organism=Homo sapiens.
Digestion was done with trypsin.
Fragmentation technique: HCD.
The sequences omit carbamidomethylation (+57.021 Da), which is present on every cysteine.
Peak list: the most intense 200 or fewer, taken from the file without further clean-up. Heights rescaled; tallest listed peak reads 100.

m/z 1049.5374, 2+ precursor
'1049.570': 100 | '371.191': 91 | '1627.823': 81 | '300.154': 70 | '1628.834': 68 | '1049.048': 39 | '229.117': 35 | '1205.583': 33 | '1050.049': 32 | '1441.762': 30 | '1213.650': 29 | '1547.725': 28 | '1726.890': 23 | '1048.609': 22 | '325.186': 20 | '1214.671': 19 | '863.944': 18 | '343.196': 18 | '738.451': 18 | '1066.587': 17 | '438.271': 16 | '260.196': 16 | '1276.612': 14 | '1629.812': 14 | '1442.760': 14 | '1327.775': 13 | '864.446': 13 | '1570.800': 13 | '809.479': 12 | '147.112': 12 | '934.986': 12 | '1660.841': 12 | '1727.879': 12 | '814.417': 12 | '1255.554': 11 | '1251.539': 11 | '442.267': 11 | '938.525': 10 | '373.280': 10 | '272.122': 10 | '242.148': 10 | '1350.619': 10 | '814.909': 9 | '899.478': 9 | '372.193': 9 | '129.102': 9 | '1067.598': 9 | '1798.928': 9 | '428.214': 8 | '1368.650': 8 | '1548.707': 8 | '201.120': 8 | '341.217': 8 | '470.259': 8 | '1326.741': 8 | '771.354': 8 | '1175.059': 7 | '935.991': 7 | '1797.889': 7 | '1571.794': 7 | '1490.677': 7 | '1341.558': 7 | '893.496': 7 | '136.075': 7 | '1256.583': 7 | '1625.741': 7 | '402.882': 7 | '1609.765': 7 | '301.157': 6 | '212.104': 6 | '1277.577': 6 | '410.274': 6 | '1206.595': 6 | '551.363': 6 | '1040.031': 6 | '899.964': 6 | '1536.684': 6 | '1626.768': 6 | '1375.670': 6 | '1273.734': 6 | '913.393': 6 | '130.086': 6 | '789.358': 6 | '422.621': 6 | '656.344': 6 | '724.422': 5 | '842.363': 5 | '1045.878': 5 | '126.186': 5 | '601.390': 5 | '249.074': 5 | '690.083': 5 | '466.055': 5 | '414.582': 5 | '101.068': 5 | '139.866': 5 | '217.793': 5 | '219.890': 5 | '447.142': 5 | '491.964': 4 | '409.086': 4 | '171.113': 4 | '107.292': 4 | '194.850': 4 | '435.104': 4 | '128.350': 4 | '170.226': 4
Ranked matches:
  VEAAVGEDLFQEAHEVILK selected as M+1 - probable, 90%
Molecular formula: C94H149N23O31 | Backbone bonds with an ion: 17 of 18 | From protein: Glutathione S-transferase theta-1 (GSTT1, P30711) | Protein's organism: Homo sapiens | Neutral mass: 2097.060 Da (M+1 peak) | Order not shown by the fragments: V1-E2
Labelled peaks:
mz,ion
129.10,y(1)-18
130.09,y(1)-17
147.11,y(1)
171.11,internal AV
201.12,a(2)
229.12,b(2)
242.15,internal AAV
260.20,y(2)
272.12,internal EAA
300.15,b(3)
301.16,b(3)+i
343.20,a(4)
371.19,b(4)
372.19,b(4)+i
373.28,y(3)
442.27,a(5)
470.26,b(5)
601.39,y(5)
738.45,y(6)
771.35,b(8)
809.48,y(7)
814.42,y(14)^2
863.94,y(15)^2
864.45,y(15)^2+i
899.48,y(16)^2
934.99,y(17)^2
938.53,y(8)
1040.03,p-18^2
1049.05,p^2
1066.59,y(9)
1067.60,y(9)+i
1213.65,y(10)
1326.74,y(11)
1441.76,y(12)
1442.76,y(12)+i
1570.80,y(13)
1571.79,y(13)+i
1625.74,b(15)
1627.82,y(14)
1628.83,y(14)+i
1726.89,y(15)
1727.88,y(15)+i